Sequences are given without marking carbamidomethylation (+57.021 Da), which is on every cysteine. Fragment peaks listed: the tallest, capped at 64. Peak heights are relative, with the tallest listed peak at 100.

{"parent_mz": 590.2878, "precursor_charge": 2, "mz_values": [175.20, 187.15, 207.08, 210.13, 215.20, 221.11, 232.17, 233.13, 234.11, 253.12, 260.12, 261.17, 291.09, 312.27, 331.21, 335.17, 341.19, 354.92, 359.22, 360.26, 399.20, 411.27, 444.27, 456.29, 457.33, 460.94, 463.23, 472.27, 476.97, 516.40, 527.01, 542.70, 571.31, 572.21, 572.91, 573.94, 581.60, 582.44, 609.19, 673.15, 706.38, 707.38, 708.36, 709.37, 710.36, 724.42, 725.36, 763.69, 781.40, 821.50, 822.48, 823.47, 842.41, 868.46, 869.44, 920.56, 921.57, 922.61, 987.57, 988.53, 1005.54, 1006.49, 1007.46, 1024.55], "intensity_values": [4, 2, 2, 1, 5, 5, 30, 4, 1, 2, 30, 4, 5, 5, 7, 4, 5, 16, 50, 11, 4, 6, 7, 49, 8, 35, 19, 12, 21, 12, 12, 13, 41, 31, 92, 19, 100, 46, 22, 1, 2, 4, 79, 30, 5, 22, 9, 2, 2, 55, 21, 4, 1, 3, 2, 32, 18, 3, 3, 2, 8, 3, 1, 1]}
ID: CVVIHN[+0.9840]GSHR - 99%
Modifications: deamidation on N6; Molecular formula: C48H78N18O15S; Calculated monoisotopic mass: 1178.5615 Da; Error: -0.4 ppm; Taxon: Saccharomyces cerevisiae; Order not fixed by the main ion series: C1-V2
Peak labels: 175.20: y1+, 312.27: y2+, 399.20: y3+, 456.29: y4+, 571.31: y5+, 708.36: y6+, 354.92: y6++, 821.50: y7+, 411.27: y7++, 920.56: y8+, 460.94: y8++, 260.12: b2+, 359.22: b3+, 472.27: b4+, 724.42: b6+, 781.40: b7+, 868.46: b8+, 1005.54: b9+, 341.19: b3-H2O+, 706.38: b6-H2O+, 707.38: b6-NH3+, 987.57: b9-H2O+, 232.17: a2+, 331.21: a3+, 444.27: a4+, 581.60: parent-H2O++, 360.26: b3+ M+1, 457.33: y4+ M+1, 709.37: y6+ M+1, 725.36: b6+ M+1, 822.48: y7+ M+1, 869.44: b8+ M+1, 921.57: y8+ M+1, 1006.49: b9+ M+1

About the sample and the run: organism=Saccharomyces cerevisiae. Sample conditions: material: Snf2-GFP affinity purification; extract: GFP nanobody pull-down, in-gel trypsin digest. Digestion enzyme: trypsin. Mass spectrometer used: Orbitrap Fusion. Expect fragment mass errors of up to 0.5 m/z.